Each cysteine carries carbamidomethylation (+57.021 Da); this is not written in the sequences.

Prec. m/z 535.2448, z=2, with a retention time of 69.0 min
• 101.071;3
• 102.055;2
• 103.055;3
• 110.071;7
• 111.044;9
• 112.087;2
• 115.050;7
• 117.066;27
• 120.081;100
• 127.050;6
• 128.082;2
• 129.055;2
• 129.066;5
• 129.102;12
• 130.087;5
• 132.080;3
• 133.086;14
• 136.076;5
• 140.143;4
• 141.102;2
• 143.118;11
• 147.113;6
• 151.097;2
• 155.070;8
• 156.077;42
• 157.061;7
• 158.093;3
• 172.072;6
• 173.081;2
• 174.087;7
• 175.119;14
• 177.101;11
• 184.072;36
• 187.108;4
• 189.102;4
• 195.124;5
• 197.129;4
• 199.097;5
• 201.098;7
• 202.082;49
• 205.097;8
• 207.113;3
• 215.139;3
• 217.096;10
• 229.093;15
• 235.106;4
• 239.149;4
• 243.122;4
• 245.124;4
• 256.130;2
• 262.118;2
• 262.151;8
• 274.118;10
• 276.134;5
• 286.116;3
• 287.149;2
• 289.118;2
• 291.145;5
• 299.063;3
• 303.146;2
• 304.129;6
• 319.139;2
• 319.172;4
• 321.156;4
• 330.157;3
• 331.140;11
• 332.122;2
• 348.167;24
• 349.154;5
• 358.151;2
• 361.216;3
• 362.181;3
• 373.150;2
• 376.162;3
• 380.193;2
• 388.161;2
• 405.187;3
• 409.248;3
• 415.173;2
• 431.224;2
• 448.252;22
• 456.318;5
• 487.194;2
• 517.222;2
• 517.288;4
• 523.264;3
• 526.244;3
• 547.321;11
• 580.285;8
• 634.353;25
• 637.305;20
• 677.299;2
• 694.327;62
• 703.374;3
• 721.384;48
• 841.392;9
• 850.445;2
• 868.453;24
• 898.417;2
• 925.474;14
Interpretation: GGGGFGGGGFGSR
Confidence in the match: firm
Other contenders: none in contention
PTMs: none; Elemental formula: C45H64N16O15; Cleavages seen: 10 of 12; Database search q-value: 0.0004; Measured neutral mass: 1068.475 Da; Order not shown by the fragments: G9-F10
Ion assignments: imm R-NH3 = 112.087 | b2 = 115.050 | imm F = 120.081 | y1-NH3 = 158.093 | b3 = 172.072 | y1 = 175.119 | a4 = 201.098 | b4 = 229.093 | y2-NH3 = 245.124 | internal-GGF = 262.118 | y2 = 262.151 | internal-GGGF = 319.139 | y3 = 319.172 | a5 = 348.167 | internal-GFGS = 349.154 | b5-H2O = 358.151 | b5 = 376.162 | b6-H2O = 415.173 | y5 = 523.264 | precursor-H2O++ = 526.244 | y6 = 580.285 | y7 = 637.305 | y8-NH3 = 677.299 | y8 = 694.327 | y9 = 841.392 | y10 = 898.417

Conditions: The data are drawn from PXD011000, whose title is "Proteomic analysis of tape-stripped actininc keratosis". In terms of species, the sample is from Homo sapiens. Recorded for this sample: material: skin stratum corneum (tape strip); clinical group: normal skin. The protein sample was treated with trypsin for digestion. Fragmentation was carried out by HCD, with Q Exactive as the instrument.